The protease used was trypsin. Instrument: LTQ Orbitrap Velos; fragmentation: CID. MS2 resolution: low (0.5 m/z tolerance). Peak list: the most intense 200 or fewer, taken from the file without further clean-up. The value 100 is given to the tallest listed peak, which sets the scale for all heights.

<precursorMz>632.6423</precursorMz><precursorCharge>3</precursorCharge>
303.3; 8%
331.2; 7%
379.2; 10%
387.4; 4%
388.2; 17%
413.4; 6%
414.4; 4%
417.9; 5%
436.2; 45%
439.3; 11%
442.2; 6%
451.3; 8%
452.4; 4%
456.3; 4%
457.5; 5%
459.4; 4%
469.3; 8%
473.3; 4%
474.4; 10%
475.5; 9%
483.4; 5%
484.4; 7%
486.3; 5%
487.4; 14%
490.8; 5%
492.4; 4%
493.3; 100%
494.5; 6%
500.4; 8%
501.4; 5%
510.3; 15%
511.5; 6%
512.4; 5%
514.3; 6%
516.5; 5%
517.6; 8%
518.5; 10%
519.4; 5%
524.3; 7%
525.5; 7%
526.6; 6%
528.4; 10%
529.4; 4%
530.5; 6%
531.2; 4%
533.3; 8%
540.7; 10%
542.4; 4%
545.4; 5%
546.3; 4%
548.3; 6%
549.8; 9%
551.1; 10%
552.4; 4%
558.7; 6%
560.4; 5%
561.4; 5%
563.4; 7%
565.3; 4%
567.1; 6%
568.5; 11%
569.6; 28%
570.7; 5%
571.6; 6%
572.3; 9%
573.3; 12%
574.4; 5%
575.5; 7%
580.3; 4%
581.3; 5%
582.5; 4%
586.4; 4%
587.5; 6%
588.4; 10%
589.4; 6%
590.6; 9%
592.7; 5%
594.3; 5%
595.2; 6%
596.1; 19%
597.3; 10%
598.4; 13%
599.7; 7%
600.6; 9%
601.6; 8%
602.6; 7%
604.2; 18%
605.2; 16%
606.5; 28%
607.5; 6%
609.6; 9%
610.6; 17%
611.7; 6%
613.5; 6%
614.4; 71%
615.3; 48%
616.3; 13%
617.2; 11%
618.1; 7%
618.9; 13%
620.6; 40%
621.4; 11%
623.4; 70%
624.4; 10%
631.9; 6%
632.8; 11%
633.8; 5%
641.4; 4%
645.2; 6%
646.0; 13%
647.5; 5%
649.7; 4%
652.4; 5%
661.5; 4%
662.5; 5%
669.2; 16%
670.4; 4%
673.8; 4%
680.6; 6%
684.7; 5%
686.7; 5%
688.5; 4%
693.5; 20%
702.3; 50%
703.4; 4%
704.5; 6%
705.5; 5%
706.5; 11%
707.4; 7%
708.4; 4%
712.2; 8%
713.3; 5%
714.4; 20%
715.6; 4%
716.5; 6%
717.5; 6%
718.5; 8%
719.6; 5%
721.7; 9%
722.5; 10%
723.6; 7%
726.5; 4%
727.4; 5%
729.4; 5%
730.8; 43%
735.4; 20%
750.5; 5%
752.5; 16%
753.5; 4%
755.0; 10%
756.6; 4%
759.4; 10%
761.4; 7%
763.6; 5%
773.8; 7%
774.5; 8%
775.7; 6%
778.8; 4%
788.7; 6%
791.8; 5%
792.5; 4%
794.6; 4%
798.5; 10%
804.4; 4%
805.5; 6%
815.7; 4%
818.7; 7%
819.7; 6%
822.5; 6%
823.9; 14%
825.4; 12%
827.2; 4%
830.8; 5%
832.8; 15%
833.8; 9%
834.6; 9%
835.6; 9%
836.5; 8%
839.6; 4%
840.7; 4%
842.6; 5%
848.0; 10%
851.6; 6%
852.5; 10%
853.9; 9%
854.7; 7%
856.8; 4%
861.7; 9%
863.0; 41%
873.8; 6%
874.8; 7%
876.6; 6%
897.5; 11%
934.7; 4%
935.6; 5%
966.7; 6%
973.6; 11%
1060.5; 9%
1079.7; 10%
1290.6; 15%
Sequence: GNPTVEAEVYTELGGFGR (0.99)
Error: -0.5 ppm | Neutral mass: 1894.905 Da | Order not fixed by the main ion series: G1-N2, P3-V5, E6-A7
Identified fragments:
379.2	y3
436.2	y4
451.3	b5-H2O
469.3	b5
493.3	y5
494.5	y5 iso1
500.4	y9++
549.8	y10++
572.3	b11-H2O++
606.5	y6
607.5	y6 iso1
614.4	y11++
646.0	b12++
693.5	b13-H2O++
702.3	b13++
714.4	y13++
730.8	b14++
735.4	y7
759.4	b15++
823.9	b16-H2O++
832.8	b16++
852.5	b17-H2O++
861.7	b17++
863.0	y16++
897.5	b9
1060.5	b10
1290.6	b12